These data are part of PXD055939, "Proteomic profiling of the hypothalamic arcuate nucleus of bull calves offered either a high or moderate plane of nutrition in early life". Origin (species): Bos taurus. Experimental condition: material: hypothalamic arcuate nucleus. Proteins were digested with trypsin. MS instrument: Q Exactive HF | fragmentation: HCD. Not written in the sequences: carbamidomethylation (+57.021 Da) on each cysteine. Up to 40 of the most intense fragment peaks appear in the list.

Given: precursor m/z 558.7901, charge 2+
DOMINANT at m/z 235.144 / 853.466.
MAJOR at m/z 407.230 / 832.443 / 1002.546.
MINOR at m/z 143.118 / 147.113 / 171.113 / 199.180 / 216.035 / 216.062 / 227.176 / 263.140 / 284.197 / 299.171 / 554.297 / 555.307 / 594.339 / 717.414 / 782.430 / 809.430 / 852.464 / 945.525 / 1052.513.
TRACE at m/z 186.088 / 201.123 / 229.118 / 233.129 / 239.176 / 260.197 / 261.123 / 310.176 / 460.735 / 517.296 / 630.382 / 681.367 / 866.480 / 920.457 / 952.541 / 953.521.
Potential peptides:
#1 YSSWYVALK: 90%
Molecular formula: C55H77N11O14
Calculated monoisotopic mass: 1115.5651 Da
Precursor mass error: +0.4 ppm
Intensity explained: 5%
Protein match: Fibroblast growth factor 2 (FGF2, P03969)
Location: 120-128
Ion assignments: 147.113 [y1] | 260.197 [y2] | 866.480 [y7] | 953.521 [y8]
Another precursor seems to contribute: VALLLLDQGASPHAAAK (3+, m/z 558.99): 171.113 [b2] | 284.197 [b3] | 594.339 [y6] | 681.367 [y7] | 809.430 [y9] | 1052.513 [y11]